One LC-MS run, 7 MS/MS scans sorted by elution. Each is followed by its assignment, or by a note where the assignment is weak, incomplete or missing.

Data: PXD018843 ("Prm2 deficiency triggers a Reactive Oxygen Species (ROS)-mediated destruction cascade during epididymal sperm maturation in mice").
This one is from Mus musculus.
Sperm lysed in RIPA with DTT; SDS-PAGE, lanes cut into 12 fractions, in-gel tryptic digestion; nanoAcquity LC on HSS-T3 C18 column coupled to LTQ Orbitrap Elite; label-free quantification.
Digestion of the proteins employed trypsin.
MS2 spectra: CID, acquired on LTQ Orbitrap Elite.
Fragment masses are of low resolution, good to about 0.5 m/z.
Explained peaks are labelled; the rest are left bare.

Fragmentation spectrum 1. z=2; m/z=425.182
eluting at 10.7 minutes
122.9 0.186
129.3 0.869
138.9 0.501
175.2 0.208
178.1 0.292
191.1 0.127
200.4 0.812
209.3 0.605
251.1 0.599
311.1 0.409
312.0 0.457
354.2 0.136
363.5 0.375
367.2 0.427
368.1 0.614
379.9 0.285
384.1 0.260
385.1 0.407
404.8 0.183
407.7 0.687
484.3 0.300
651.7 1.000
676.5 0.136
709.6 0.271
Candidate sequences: no peptide assigned

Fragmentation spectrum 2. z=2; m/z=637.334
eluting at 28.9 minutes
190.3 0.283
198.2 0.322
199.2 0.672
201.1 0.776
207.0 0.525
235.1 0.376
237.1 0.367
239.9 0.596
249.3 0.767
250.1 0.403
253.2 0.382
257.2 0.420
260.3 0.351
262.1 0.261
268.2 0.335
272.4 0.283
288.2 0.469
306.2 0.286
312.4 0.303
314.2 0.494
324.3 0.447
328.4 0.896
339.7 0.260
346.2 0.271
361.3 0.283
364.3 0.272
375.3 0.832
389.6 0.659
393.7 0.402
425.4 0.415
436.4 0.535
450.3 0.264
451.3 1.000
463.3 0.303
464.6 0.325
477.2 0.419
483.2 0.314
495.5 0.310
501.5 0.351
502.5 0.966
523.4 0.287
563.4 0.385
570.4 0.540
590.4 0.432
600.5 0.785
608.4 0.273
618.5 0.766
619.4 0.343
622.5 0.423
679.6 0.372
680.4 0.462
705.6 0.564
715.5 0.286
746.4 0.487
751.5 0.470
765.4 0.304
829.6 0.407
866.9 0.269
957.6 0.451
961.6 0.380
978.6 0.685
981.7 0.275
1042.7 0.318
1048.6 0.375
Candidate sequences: not identified

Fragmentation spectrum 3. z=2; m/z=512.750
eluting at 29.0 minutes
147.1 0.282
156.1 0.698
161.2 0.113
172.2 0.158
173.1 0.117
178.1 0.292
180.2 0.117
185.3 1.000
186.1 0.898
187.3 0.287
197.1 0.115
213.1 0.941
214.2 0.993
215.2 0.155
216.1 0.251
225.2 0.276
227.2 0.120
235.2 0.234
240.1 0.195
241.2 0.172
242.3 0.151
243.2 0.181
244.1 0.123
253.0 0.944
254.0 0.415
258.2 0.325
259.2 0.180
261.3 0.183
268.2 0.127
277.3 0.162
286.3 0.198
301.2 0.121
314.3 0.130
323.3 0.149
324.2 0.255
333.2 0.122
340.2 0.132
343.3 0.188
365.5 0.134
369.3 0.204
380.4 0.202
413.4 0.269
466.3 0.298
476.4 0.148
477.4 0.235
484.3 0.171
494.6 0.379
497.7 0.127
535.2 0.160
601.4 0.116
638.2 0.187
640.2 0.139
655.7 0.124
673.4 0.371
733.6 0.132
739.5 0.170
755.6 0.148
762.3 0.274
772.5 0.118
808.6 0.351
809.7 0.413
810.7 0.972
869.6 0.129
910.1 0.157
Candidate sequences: not identified

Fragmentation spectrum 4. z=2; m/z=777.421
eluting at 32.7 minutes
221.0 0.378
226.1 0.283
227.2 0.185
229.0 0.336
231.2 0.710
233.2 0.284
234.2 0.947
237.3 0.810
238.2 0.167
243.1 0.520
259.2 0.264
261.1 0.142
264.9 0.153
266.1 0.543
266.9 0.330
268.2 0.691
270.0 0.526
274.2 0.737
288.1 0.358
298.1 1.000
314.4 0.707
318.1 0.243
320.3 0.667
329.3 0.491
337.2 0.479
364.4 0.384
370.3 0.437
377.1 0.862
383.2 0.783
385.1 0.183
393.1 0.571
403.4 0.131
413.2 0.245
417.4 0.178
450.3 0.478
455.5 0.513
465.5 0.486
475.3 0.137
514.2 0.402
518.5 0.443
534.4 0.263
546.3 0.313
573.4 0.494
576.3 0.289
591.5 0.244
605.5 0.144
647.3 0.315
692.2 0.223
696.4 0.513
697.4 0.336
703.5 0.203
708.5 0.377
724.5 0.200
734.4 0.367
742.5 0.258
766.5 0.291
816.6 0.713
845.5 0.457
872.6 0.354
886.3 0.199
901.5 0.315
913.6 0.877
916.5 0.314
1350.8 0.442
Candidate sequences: no confident match

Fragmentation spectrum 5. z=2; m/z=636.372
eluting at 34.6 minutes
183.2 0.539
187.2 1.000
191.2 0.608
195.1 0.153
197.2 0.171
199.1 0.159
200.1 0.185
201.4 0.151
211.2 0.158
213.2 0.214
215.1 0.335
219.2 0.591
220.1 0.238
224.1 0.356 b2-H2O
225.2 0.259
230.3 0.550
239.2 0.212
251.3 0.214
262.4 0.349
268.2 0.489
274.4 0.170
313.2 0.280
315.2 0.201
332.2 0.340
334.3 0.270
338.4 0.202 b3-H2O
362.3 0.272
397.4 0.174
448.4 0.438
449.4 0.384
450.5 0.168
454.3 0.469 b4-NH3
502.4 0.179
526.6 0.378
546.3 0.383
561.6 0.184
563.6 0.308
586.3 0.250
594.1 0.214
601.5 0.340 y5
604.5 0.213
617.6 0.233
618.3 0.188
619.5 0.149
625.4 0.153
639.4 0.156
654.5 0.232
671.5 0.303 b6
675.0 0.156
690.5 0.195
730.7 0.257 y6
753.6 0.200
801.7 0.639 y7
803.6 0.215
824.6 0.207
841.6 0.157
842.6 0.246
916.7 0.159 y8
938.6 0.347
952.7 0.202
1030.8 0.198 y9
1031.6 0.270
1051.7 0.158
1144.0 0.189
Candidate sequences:
  KLNDAEITVLR (likely)

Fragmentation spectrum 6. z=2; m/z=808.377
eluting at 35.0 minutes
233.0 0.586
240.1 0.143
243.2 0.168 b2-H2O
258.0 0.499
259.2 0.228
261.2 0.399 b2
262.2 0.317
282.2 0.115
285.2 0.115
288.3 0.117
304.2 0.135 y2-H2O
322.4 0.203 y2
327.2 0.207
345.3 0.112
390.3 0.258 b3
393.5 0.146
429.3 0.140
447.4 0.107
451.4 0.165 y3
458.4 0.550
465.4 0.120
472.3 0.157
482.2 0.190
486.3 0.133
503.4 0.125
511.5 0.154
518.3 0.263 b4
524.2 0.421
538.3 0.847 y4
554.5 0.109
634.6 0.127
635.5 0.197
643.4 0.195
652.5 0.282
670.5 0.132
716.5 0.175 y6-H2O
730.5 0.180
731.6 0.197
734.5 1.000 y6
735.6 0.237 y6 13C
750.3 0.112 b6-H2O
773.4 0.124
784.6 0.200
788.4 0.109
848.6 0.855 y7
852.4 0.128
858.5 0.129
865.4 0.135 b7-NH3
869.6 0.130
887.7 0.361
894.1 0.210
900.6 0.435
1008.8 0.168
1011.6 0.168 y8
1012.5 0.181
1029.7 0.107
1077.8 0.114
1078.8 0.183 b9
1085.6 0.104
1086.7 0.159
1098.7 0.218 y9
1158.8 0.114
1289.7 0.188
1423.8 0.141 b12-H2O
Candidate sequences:
  FIEQSYNPVSEM[Oxidation]R (confident)
Theoretical neutral mass: 1614.7348 Da
Matched intensity: 38%
Bonds covered: 9 of 12
Species: Mus musculus

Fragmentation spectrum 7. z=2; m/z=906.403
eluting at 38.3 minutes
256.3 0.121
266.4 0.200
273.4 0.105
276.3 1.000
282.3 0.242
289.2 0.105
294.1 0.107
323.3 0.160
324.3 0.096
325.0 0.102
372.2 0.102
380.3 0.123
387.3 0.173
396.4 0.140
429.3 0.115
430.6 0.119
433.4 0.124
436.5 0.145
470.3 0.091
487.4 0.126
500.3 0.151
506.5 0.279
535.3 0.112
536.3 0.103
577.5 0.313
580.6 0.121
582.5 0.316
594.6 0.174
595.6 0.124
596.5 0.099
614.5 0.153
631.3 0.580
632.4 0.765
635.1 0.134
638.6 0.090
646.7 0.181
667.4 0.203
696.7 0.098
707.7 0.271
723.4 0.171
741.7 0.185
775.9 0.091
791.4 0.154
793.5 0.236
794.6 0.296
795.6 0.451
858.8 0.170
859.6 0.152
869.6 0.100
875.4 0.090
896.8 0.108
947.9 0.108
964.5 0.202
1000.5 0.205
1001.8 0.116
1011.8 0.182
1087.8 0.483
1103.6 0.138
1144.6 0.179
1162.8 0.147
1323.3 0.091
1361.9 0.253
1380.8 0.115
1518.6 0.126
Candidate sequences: unidentified